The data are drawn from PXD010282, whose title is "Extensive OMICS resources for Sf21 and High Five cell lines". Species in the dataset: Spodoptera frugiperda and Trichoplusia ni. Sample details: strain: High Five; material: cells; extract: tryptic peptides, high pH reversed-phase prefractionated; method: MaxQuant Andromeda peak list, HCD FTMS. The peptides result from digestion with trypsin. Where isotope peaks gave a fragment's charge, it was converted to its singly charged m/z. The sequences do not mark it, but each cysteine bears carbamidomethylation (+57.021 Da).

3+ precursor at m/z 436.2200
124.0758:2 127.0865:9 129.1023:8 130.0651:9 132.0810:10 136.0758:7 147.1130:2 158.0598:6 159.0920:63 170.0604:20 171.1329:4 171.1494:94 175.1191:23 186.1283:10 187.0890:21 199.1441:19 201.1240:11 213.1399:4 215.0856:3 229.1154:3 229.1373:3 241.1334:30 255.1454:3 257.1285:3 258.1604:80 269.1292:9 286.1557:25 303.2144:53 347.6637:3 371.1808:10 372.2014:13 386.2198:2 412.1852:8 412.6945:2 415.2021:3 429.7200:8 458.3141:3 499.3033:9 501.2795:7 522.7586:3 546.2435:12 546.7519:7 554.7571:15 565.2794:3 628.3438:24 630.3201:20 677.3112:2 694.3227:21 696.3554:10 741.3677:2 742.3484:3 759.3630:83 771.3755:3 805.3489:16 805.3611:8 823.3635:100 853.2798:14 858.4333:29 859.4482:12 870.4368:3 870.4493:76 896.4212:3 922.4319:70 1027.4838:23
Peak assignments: [(175.1191, "y1 +R"), (303.2144, "y2 +K"), (565.2794, "y4 +M(+15.99)D"), (694.3227, "y5 +E"), (347.6637, "y5 2+"), (823.3635, "y6 +E"), (412.1852, "y6 2+"), (922.4319, "y7 +V"), (554.7571, "y8 2+ +W"), (199.1441, "b2 +VV"), (501.2795, "y4-CH4SO"), (630.3201, "y5-CH4SO"), (759.3630, "y6-CH4SO"), (805.3489, "y6-H2O"), (858.4333, "y7-CH4SO"), (522.7586, "y8-CH4SO 2+"), (546.2435, "y8-NH3 2+"), (171.1494, "a2"), (258.1604, "int(VW-CO)"), (286.1557, "int(VW)"), (159.0920, "imm W")]
Candidates, best first:
1) VVWVEEM(+15.99)DKR [high]
Mods: oxidation on M7 | Monoisotopic mass: 1305.6387 Da | Error: -0.4 ppm | Cleavages seen: 7 of 9 | Observed mass: 1305.638 Da | Order taken from the database: M7-D8